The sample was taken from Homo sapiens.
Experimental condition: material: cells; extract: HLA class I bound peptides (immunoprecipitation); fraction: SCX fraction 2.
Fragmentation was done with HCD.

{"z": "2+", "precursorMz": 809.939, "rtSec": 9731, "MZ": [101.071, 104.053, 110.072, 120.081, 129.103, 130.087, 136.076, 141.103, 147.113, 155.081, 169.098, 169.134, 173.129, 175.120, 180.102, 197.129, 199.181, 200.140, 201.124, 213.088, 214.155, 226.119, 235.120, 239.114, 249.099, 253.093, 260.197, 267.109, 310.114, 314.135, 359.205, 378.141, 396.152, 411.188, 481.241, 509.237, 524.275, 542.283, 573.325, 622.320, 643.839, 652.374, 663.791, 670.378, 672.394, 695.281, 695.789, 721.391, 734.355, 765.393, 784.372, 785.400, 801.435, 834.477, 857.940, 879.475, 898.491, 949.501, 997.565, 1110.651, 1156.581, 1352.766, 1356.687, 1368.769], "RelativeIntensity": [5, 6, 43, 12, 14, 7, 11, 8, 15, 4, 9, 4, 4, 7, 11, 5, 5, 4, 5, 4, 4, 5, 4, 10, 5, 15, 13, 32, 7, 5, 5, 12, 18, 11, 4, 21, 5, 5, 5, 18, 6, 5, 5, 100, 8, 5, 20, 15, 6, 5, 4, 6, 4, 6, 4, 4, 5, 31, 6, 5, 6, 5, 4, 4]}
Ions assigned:
147.113: y1 +K
260.197: y2 +L
573.325: y5 +PTD
670.378: y6 +P
785.400: y7 +D
898.491: y8 +L
997.565: y9 +V
1110.651: y10 +L
1352.766: y12 +Q(+0.98)I
267.109: b2 +HE
396.152: b3 +Q(+0.98)
509.237: b4 +I
622.320: b5 +L
721.391: b6 +V
834.477: b7 +L
949.501: b8 +D
129.103: y1-H2O
130.087: y1-NH3
652.374: y6-H2O
249.099: b2-H2O
378.141: b3-H2O
239.114: a2
481.241: a4
213.088: internal-DP
314.135: internal-PTD
411.188: internal-DPPT
524.275: internal-PPTDL
110.072: immonium H
Proposed peptide: HEQ(+0.98)ILVLDPPTDLK - 0.99
Modified residues: deamidation on Q3
Molecular formula: C73H119N17O24
Theoretical neutral mass: 1617.8614 Da
Explained intensity: 65%
Backbone bonds with an ion: 10 of 13
Source protein: Vesicle-associated membrane protein-associated protein A (VAPA, Q9P0L0)
Order not shown by the fragments: H1-E2, P10-D12